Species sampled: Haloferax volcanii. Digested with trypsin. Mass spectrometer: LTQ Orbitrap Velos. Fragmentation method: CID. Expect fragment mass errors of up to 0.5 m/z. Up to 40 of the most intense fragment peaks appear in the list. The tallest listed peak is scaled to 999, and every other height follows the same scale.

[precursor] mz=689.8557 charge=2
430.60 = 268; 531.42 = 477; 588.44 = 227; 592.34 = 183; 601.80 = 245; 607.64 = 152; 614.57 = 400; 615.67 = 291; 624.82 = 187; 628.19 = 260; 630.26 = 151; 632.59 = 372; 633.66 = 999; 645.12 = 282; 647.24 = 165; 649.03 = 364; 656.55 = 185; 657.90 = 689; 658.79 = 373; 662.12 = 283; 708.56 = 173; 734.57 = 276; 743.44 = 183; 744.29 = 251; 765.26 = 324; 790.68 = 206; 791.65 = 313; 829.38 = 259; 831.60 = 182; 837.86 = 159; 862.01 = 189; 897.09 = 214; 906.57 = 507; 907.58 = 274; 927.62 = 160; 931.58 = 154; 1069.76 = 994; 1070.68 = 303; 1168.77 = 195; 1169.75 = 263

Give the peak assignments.
430.60 (y4), 531.42 (y5 +T), 791.65 (y7 +LM[Oxidation]), 906.57 (y8 +D), 1069.76 (y9 +Y), 1168.77 (y10 +V), 633.66 (y11++ +P), 588.44 (b5), 931.58 (b8-H2O), 907.58 (y8 iso1), 1070.68 (y9 iso1)

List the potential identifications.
{"LPVYDLM[Oxidation]TSPAR": "99%"}

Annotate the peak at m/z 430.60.
What appears at m/z 430.60 is y4, namely the last 4 residues (SPAR), charge 1+.

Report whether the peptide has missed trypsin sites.
None present.

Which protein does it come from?
CBS domain-containing protein (FQA18_03875, A0A558GDP7), residues 200 to 211 (other genes whose proteins hold it: 1).